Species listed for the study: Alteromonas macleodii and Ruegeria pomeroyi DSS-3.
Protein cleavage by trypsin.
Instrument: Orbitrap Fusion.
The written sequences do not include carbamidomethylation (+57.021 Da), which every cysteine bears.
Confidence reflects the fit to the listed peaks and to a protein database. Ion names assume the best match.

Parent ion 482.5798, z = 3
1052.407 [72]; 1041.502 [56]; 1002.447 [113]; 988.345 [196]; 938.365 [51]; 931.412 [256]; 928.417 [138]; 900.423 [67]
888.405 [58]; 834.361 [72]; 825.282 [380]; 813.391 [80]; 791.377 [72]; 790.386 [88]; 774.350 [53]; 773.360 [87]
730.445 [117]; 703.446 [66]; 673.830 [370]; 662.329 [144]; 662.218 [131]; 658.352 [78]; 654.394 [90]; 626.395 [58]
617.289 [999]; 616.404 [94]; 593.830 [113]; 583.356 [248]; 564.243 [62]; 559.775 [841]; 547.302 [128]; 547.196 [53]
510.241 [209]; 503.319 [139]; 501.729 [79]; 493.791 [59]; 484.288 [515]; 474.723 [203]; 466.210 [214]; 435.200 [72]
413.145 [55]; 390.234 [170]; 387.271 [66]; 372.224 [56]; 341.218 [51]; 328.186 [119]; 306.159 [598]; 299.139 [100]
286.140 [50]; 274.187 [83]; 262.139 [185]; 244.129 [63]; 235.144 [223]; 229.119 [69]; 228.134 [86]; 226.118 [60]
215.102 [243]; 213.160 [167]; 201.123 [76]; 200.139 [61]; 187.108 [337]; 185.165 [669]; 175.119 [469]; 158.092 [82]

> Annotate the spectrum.
158.092 y1-NH3, 175.119 y1, 185.165 a2, 187.108 internal-DV-CO, 201.123 internal-LD-CO, 213.160 b2, 215.102 internal-DV, 229.119 internal-LD, 286.140 internal-DVA, 306.159 y2, 328.186 b3, 435.200 y3, 466.210 y7-NH3++, 474.723 y7++, 501.729 y8-NH3++, 510.241 y8++, 559.775 y9++, 564.243 y4, 617.289 y10++, 673.830 y11++, 834.361 y6-NH3, 931.412 y7-NH3, 1002.447 y8-NH3

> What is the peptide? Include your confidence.
1) VLDVAPMREEMR [99%]
Looks chimeric with: VYYDRDCDINLIKDK, 4+, precursor 483.24. Ions: 262.139 y2, 390.234 y3, 503.319 y4, 616.404 y5, 730.445 y6